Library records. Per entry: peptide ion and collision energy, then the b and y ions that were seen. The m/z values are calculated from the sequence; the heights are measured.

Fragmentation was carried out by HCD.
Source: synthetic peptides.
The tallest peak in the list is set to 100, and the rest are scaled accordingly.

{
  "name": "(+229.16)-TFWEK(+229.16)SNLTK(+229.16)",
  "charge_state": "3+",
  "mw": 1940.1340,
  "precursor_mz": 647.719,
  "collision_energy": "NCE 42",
  "peakList": [[331.218,100,"b1"],[376.276,86,"y1"],[477.323,77,"y2"],[478.286,64,"b2"],[574.874,34,"y6^2+"],[575.837,18,"b5^2+"],[590.407,32,"y3"],[619.353,16,"b6^2+"],[639.395,16,"y7^2+"],[664.366,30,"b3"],[676.374,39,"b7^2+"],[704.450,23,"y4"],[732.435,27,"y8^2+"],[732.916,23,"b8^2+"],[783.440,9,"b9^2+"],[791.482,50,"y5"],[793.408,39,"b4"],[805.969,20,"y9^2+"]]
}

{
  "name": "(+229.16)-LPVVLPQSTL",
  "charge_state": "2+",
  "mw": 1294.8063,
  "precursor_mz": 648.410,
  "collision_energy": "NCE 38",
  "peakList": [[132.102,3,"y1"],[233.150,9,"y2"],[343.254,47,"b1"],[440.307,4,"b2"],[448.240,1,"y4"],[539.375,33,"b3"],[545.293,15,"y5"],[638.444,100,"b4"],[658.377,2,"y6"],[751.528,87,"b5"],[976.639,4,"b7"]]
}

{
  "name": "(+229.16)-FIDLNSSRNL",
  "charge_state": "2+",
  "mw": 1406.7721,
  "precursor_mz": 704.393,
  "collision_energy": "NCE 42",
  "peakList": [[132.102,2,"y1"],[246.145,6,"y2"],[377.239,54,"b1"],[402.246,4,"y3"],[489.278,6,"y4"],[490.323,18,"b2"],[576.310,12,"y5"],[581.825,9,"b8^2+"],[605.350,100,"b3"],[638.846,4,"b9^2+"],[690.353,29,"y6"],[718.434,26,"b4"],[803.437,45,"y7"],[832.477,20,"b5"],[918.464,13,"y8"],[1006.541,6,"b7"],[1031.548,8,"y9"]]
}

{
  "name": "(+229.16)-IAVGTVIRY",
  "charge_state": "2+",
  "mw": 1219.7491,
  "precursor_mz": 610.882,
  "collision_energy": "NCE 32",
  "peakList": [[182.081,7,"y1"],[338.182,6,"y2"],[343.254,41,"b1"],[414.291,30,"b2"],[513.360,19,"b3"],[520.345,75,"b8^2+"],[570.381,10,"b4"],[671.429,42,"b5"],[708.404,27,"y6"],[770.497,67,"b6"],[807.472,23,"y7"],[878.509,100,"y8"],[883.581,32,"b7"]]
}

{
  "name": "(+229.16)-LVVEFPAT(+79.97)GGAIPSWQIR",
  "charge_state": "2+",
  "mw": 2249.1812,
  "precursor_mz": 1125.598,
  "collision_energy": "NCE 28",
  "peakList": [[175.119,14,"y1"],[288.203,5,"y2"],[343.254,41,"b1"],[416.262,5,"y3"],[442.323,54,"b2"],[541.391,44,"b3"],[670.434,80,"b4"],[786.426,97,"y6"],[817.502,100,"b5"],[899.510,13,"y7"],[954.474,6,"y17^2+"],[970.547,7,"y8"],[985.592,8,"b7"],[1084.590,81,"y10"],[1351.686,6,"b11"],[1433.694,28,"y13"],[1464.770,38,"b12"],[1580.762,8,"y14"],[1808.873,7,"y16"]]
}

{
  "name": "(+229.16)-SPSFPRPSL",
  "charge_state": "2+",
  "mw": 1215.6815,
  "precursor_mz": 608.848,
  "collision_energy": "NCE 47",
  "peakList": [[132.102,6,"y1"],[219.134,28,"y2"],[316.187,100,"y3"],[317.202,93,"b1"],[451.258,14,"b6^2+"],[472.288,11,"y4"],[501.287,86,"b3"],[569.341,24,"y5"],[648.355,65,"b4"],[716.409,9,"y6"],[745.408,9,"b5"],[803.441,10,"y7"],[900.494,23,"y8"],[901.509,17,"b6"]]
}

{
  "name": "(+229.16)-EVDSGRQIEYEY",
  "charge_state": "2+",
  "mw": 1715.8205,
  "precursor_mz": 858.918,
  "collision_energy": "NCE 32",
  "peakList": [[182.081,6,"y1"],[311.124,3,"y2"],[359.213,39,"b1"],[437.235,21,"b6^2+"],[458.281,14,"b2"],[474.187,3,"y3"],[501.264,11,"b7^2+"],[557.806,7,"b8^2+"],[573.308,100,"b3"],[622.328,59,"b9^2+"],[660.340,12,"b4"],[703.859,22,"b10^2+"],[717.362,10,"b5"],[768.381,64,"b11^2+"],[873.463,8,"b6"],[1001.521,3,"b7"],[1057.495,5,"y8"],[1114.605,2,"b8"],[1144.527,99,"y9"],[1243.648,8,"b9"],[1259.554,17,"y10"],[1358.622,27,"y11"]]
}

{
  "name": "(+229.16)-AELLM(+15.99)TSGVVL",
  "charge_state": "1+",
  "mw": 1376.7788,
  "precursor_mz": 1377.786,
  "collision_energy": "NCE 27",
  "peakList": [[301.207,5,"b1"],[430.250,18,"b2"],[543.334,28,"b3"],[656.418,52,"b4"],[722.375,2,"y7"],[803.453,36,"b5"],[835.459,1,"y8"],[904.501,32,"b6"],[991.533,29,"b7"],[1048.555,25,"b8"],[1077.586,1,"y10"],[1147.623,100,"b9"],[1246.691,87,"b10"]]
}

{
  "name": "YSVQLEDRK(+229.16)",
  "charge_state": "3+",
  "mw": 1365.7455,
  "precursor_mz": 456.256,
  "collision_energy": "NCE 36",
  "peakList": [[251.103,10,"b2"],[266.692,31,"y2^2+"],[324.206,17,"y3^2+"],[376.276,21,"y1"],[388.727,6,"y4^2+"],[445.269,25,"y5^2+"],[509.298,37,"y6^2+"],[558.832,61,"y7^2+"],[602.348,100,"y8^2+"],[776.446,2,"y4"],[889.530,2,"y5"]]
}

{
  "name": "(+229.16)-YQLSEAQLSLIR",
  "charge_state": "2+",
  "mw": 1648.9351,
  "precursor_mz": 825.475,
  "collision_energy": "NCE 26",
  "peakList": [[175.119,96,"y1"],[288.203,15,"y2"],[365.235,20,"y6^2+"],[393.234,100,"b1"],[401.287,10,"y3"],[488.319,22,"y4"],[521.292,71,"b2"],[601.403,16,"y5"],[634.376,64,"b3"],[721.408,29,"b4"],[729.462,18,"y6"],[800.499,78,"y7"],[850.451,68,"b5"],[921.488,25,"b6"],[929.541,24,"y8"],[1016.573,75,"y9"],[1049.547,43,"b7"],[1129.658,66,"y10"],[1162.631,33,"b8"],[1249.663,26,"b9"],[1257.716,90,"y11"],[1362.747,17,"b10"],[1475.831,48,"b11"]]
}

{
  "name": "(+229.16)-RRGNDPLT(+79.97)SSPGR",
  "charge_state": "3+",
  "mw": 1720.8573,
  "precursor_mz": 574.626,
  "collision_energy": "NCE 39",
  "peakList": [[175.119,6,"y1"],[271.690,2,"b2^2+"],[300.201,1,"b3^2+"],[329.193,5,"y3"],[357.222,7,"b4^2+"],[414.736,100,"b5^2+"],[416.225,2,"y4"],[503.257,6,"y5"],[519.804,2,"b7^2+"],[894.408,1,"y8"]]
}

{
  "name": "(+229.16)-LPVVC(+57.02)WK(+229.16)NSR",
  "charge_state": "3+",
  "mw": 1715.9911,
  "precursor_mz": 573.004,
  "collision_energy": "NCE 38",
  "peakList": [[175.119,12,"y1"],[262.151,3,"y2"],[343.254,66,"b1"],[376.194,3,"y3"],[440.307,2,"b2"],[460.269,2,"y5^2+"],[539.375,18,"b3"],[540.285,4,"y6^2+"],[589.819,9,"y7^2+"],[638.444,12,"b4"],[639.353,4,"y8^2+"],[671.409,8,"b7^2+"],[687.879,100,"y9^2+"],[728.431,3,"b8^2+"],[733.452,2,"y4"],[798.474,4,"b5"],[919.531,1,"y5"],[1079.562,3,"y6"],[1178.630,2,"y7"],[1277.699,1,"y8"],[1374.751,1,"y9"]]
}